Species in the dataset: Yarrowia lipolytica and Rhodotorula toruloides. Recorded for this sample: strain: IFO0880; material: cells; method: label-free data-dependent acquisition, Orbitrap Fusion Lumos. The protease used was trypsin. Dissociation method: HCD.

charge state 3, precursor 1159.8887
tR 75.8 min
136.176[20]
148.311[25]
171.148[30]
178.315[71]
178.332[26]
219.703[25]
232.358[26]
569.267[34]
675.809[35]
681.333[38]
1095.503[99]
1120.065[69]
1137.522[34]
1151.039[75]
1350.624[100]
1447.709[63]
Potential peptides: {"AVTPALSEDAPFFTPAGQQQAPSAPGSVADSSYGR": 0.60}
Neutral mass: 3476.644 Da
Peak annotations: 569.267: y5, 675.809: y14++, 1095.503: y11, 1350.624: y14, 1447.709: b14